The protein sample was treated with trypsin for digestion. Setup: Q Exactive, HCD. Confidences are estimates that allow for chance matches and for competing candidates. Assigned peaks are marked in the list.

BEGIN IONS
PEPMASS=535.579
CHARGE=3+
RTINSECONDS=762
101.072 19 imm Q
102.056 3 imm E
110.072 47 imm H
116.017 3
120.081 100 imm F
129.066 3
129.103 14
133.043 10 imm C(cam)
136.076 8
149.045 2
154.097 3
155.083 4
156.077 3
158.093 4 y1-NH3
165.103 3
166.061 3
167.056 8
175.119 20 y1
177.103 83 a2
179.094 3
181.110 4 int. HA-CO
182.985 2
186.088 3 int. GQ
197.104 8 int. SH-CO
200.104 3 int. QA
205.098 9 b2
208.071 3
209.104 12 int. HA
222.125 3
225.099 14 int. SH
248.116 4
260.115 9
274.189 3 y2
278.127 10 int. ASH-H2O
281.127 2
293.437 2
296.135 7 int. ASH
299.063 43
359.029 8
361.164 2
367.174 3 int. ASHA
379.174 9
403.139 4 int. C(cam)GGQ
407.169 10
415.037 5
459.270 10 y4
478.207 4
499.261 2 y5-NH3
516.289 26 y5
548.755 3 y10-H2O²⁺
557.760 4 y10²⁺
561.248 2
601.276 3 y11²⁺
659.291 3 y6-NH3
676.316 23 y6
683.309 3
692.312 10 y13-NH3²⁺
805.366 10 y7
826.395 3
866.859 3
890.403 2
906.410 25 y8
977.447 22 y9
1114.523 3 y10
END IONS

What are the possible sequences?
GFQASHATEC(cam)GGQVR
Match confidence: 0.99
Runners-up: none

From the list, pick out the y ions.
y1, y2, y4, y5, y6, y7, y8, y9, y10 and y11.

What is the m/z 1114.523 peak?
The ion y10 accounts for m/z 1114.523: the last 10 residues (HATECGGQVR), charge 1+.

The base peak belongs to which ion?
m/z 120.081: imm F, the immonium ion of phenylalanine.